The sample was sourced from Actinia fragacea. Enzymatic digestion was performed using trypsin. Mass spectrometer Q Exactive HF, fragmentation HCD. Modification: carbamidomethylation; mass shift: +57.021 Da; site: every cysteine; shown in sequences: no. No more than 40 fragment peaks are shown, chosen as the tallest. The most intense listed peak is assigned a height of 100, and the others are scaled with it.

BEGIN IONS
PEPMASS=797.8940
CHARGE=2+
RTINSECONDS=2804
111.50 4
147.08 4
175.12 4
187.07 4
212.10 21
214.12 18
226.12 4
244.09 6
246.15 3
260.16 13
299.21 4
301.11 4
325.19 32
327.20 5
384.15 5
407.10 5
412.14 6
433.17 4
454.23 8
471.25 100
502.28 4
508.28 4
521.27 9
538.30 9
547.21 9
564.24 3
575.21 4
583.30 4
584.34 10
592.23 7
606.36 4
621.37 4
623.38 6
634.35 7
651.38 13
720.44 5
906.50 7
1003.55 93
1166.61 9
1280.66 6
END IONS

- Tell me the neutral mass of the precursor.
  Using (m/z − 1.00728) × 2, the mass is 1593.773 Da.

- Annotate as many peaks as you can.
  1003.55 = y9 | 1166.61 = y10 | 592.23 = b6 | 906.50 = y8 | 1280.66 = y11 | 412.14 = b5-NH3 | 244.09 = GGE internal | 720.44 = y6 | 621.37 = y5 | 175.12 = y1 | 508.28 = y4 | 301.11 = GEN internal | 575.21 = b6-NH3 | 502.28 = y9²⁺ | 564.24 = a6 | 246.15 = y2

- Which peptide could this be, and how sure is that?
  AGGENYPGEVLYVAR
Est. probability: 0.99
Alternatives: none in contention

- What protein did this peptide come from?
  Natterin-4-like (LOC116306141, A0A6P8IY19, Actinia tenebrosa), residues 43 to 57.

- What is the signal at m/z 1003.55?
  m/z 1003.55, ion y9, the last 9 residues (PGEVLYVAR), charge 1+.

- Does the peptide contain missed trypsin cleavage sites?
  No missed sites.

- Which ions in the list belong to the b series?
  b6.